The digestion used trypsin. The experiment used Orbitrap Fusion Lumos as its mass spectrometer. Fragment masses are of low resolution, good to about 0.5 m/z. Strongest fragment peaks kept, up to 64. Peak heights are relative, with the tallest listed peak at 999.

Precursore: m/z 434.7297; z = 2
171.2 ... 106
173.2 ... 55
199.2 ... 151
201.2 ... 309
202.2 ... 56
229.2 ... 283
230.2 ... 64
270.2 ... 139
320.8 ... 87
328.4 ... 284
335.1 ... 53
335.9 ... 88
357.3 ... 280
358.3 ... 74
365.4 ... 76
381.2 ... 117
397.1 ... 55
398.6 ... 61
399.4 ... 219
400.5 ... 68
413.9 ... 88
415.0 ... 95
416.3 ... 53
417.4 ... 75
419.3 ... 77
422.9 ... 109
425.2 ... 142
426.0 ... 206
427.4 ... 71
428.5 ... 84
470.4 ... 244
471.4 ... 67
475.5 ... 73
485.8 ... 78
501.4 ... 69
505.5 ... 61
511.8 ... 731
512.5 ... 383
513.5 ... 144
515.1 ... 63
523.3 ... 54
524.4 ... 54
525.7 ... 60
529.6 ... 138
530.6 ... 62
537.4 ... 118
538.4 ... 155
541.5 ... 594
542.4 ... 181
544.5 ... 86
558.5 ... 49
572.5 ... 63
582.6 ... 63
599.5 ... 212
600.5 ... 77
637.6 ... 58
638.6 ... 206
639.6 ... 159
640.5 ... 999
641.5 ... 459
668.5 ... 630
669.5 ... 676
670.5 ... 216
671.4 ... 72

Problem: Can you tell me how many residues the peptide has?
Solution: Peptide length = 9 residues.

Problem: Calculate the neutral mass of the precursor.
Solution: 867.445 Da, which is the difference m/z − 1.00728 multiplied by 2.

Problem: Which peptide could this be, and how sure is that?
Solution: {"DIVALSGGH": "98%"}

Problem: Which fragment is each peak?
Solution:
a2 201.2
b2 229.2
y3 270.2
y7^2 320.8
b3 328.4
y4 357.3
y4 isotope 358.3
b4 399.4
b4 isotope 400.5
parent-18^2 426.0
y5 470.4
y5 isotope 471.4
b5 512.5
b5 isotope 513.5
y6 541.5
y6 isotope 542.4
b6 599.5
b6 isotope 600.5
b7-18 638.6
y7 640.5
y7 isotope 641.5

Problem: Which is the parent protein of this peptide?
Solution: L-ascorbate peroxidase (SELMODRAFT_139337, D8QPV2), residues 152 to 160 (not unique: other genes encoding it, 15).